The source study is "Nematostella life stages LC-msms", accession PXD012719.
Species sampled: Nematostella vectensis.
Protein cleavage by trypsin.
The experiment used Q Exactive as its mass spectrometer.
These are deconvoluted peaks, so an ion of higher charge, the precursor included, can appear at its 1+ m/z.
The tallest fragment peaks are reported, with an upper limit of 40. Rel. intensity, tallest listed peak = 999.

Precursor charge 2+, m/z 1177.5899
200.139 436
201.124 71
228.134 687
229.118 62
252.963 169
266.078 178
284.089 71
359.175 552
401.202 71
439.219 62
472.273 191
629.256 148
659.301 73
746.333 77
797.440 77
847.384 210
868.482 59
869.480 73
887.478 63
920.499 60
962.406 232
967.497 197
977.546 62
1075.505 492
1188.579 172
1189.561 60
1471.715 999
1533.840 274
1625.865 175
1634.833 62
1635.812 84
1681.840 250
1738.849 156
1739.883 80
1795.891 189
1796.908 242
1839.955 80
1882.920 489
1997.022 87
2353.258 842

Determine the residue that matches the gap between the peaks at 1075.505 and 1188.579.
Taking the difference yields 113.074, in agreement with leucine or isoleucine (L/I), residue mass 113.084.

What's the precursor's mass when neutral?
Evaluating 2 × (m/z − 1.00728) gives 2353.165 Da.

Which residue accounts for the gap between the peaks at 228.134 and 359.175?
With a residue mass of 131.040, methionine (M) matches the gap of 131.041.

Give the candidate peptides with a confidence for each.
  NIMLSGGPLPWILDTSGYYEK (99%)

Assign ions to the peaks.
439.219 (y3), 659.301 (y5), 746.333 (y6), 847.384 (y7), 962.406 (y8), 1075.505 (y9), 1188.579 (y10), 1471.715 (y12), 1681.840 (y14), 1738.849 (y15), 1795.891 (y16), 1882.920 (y17), 228.134 (b2), 359.175 (b3), 200.139 (a2), 201.124 (LS internal), 229.118 (LD internal), 1796.908 (y16 M+1)

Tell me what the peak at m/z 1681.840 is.
m/z 1681.840 is assigned as y14, that is, the last 14 residues (PLPWILDTSGYYEK), charge 1+.

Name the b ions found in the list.
b2 and b3.

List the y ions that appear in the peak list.
y3, y5, y6, y7, y8, y9, y10, y12, y14, y15, y16 and y17.